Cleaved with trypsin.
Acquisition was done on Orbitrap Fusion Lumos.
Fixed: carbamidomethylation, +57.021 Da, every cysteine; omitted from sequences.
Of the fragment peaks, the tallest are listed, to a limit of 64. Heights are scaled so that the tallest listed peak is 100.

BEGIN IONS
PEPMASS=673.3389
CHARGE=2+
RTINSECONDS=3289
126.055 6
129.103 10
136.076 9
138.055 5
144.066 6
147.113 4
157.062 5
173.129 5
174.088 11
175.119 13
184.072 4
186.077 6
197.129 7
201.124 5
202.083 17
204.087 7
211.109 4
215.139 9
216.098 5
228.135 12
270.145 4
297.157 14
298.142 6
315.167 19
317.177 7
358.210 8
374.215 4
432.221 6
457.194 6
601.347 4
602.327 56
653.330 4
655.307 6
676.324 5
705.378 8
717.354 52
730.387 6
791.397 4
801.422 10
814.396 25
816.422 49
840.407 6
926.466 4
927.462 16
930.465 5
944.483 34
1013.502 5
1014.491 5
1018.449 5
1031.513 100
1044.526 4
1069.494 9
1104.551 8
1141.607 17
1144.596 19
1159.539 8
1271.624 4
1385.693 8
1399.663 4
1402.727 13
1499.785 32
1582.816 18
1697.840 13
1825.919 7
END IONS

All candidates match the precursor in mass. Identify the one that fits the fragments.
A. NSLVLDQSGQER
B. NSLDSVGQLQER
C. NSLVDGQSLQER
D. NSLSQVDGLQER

It's D: NSLSQVDGLQER. Looking at matched b and y ions, we get 6 for A, 7 for B, 6 for C and 10 for D.

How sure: near certain, 99%
Interpreted peaks: 173.129: int. SL-CO, 174.088: a2+, 175.119: y1+, 184.072: b2-H2O+, 201.124: int. SL, 202.083: b2+, 216.098: int. SQ, 228.135: int. QV, 297.157: b3-H2O+, 298.142: b3-NH3+, 315.167: b3+, 432.221: y3+, 602.327: y5+, 717.354: y6+, 816.422: y7+, 926.466: y8-H2O+, 927.462: y8-NH3+, 944.483: y8+, 1013.502: y9-H2O+, 1014.491: y9-NH3+, 1031.513: y9+, 1144.596: y10+